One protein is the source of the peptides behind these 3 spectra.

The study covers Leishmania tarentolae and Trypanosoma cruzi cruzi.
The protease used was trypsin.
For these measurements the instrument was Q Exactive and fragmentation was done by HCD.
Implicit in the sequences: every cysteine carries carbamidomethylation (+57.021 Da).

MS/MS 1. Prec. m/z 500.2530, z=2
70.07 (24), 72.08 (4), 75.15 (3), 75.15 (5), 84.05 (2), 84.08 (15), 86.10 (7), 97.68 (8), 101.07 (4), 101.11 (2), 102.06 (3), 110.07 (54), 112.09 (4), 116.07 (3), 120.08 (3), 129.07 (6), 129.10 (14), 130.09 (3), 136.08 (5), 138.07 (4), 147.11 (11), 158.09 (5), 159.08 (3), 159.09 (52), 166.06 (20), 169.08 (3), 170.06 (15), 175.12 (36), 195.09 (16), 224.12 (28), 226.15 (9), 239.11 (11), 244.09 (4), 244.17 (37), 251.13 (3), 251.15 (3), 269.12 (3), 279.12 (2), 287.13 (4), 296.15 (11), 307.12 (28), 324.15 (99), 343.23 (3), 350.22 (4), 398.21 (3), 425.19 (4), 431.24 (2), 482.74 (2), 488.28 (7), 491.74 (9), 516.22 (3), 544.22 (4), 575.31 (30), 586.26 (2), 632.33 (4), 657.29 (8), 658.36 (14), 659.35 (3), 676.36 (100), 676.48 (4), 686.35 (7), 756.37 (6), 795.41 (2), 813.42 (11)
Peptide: WHTSALER 99%
Labelled peaks:
70.07 24 ?
72.08 4 ?
75.15 3 ?
75.15 5 ?
84.05 2 Imm-E-H2O
84.08 15 ?
86.10 7 Imm-L/I
97.68 8 ?
101.07 4 ?
101.11 2 ?
102.06 3 Imm-E
110.07 54 Imm-H
112.09 4 Imm-R-NH3
116.07 3 ?
120.08 3 ?
129.07 6 ?
129.10 14 ?
130.09 3 ?
136.08 5 ?
138.07 4 ?
147.11 11 ?
158.09 5 y1-NH3
159.08 3 int(SA)
159.09 52 Imm-W
166.06 20 ?
169.08 3 ?
170.06 15 ?
175.12 36 y1
195.09 16 ?
224.12 28 ?
226.15 9 ?
239.11 11 int(HT)
244.09 4 ?
244.17 37 ?
251.13 3 ?
251.15 3 ?
269.12 3 ?
279.12 2 ?
287.13 4 y2-NH3
296.15 11 a2
307.12 28 ?
324.15 99 b2
343.23 3 ?
350.22 4 ?
398.21 3 y7-H2O++
425.19 4 b3
431.24 2 ?
482.74 2 ?
488.28 7 y4
491.74 9 precursor-NH3++
516.22 3 ?
544.22 4 ?
575.31 30 y5
586.26 2 ?
632.33 4 ?
657.29 8 ?
658.36 14 y6-H2O
659.35 3 ?
676.36 100 y6
676.48 4 ?
686.35 7 ?
756.37 6 ?
795.41 2 y7-H2O
813.42 11 y7
Likely interfering peptide: AGDYHLVPK (2+), giving b2 129.07, y1 147.11, b3 244.09, y2 244.17, y3 343.23, b5 544.22, b6 657.29, b7 756.37

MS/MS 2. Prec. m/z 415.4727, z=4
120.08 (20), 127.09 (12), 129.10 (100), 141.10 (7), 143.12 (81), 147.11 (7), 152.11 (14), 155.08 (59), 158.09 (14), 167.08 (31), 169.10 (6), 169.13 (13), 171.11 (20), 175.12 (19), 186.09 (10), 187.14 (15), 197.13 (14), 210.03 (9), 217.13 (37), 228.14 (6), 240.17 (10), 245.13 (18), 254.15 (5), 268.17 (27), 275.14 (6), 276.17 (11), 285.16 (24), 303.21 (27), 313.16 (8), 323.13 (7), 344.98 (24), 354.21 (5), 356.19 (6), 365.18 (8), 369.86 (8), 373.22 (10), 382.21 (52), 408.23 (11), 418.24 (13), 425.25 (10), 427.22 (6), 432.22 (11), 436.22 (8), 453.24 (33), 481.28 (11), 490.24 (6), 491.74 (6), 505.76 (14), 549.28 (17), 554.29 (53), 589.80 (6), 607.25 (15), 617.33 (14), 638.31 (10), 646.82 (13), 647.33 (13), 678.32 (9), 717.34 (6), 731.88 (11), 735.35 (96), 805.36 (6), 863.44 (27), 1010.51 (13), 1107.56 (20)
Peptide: VPGINAPFKGEMDRK 99%
Labelled peaks:
120.08 20 Imm-F
127.09 12 ?
129.10 100 y1-H2O
141.10 7 ?
143.12 81 ?
147.11 7 y1
152.11 14 y2++
155.08 59 ?
158.09 14 ?
167.08 31 ?
169.10 6 ?
169.13 13 a2
171.11 20 ?
175.12 19 ?
186.09 10 ?
187.14 15 ?
197.13 14 b2
210.03 9 ?
217.13 37 ?
228.14 6 ?
240.17 10 ?
245.13 18 ?
254.15 5 b3
268.17 27 int(PGI)
275.14 6 y4++
276.17 11 ?
285.16 24 int(GIN)
303.21 27 y2
313.16 8 ?
323.13 7 ?
344.98 24 ?
354.21 5 ?
356.19 6 int(GINA)
365.18 8 ?
369.86 8 y9+++
373.22 10 int(PFK)
382.21 52 int(PGIN)
408.23 11 ?
418.24 13 y3
425.25 10 ?
427.22 6 ?
432.22 11 y7++
436.22 8 ?
453.24 33 int(PGINA)
481.28 11 b5
490.24 6 ?
491.74 6 ?
505.76 14 y8++
549.28 17 y4
554.29 53 y9++
589.80 6 y10++
607.25 15 ?
617.33 14 ?
638.31 10 y11-NH3++
646.82 13 y11++
647.33 13 y11++ isotope
678.32 9 y5
717.34 6 y6-H2O
731.88 11 y13++
735.35 96 y6
805.36 6 ?
863.44 27 y7
1010.51 13 y8
1107.56 20 y9

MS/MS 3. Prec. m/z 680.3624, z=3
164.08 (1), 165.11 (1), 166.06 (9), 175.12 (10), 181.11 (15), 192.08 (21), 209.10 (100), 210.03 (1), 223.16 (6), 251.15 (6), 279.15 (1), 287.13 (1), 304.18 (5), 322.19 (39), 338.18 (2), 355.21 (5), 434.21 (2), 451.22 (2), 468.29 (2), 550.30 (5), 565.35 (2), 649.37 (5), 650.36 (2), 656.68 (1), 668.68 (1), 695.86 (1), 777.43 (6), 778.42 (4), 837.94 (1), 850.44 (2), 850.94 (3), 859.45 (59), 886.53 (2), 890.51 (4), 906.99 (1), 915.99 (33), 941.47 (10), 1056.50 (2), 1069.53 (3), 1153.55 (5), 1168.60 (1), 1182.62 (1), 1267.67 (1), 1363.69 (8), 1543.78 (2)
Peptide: AHLPTRPLPDYEVVFER 99%
Labelled peaks:
164.08 1 ?
165.11 1 ?
166.06 9 ?
175.12 10 y1
181.11 15 a2
192.08 21 ?
209.10 100 b2
210.03 1 ?
223.16 6 int(HL-CO)
251.15 6 int(HL)
279.15 1 ?
287.13 1 y2-NH3
304.18 5 b3-H2O
322.19 39 b3
338.18 2 ?
355.21 5 int(PTR)
434.21 2 y3-NH3
451.22 2 ?
468.29 2 int(LPTR)
550.30 5 y4
565.35 2 int(PTRPL)
649.37 5 y5
650.36 2 ?
656.68 1 y16+++
668.68 1 ?
695.86 1 b12++
777.43 6 ?
778.42 4 ?
837.94 1 ?
850.44 2 y14-H2O++
850.94 3 y14-H2O++ isotope
859.45 59 y14++
886.53 2 b8
890.51 4 ?
906.99 1 y15-H2O++
915.99 33 y15++
941.47 10 y7
1056.50 2 y8
1069.53 3 ?
1153.55 5 y9
1168.60 1 ?
1182.62 1 ?
1267.67 1 ?
1363.69 8 y11
1543.78 2 ?

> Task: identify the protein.
Enoyl-CoA hydratase/isomerase domain-containing protein (LtaPh_3633800, A0A640KUU3, Leishmania tarentolae).

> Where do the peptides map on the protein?
VPGINAPFKGEMDRK (213-227), WHTSALER (506-513), AHLPTRPLPDYEVVFER (862-878).

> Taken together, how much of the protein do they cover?
The covered part amounts to 40 of 1170 residues (3%).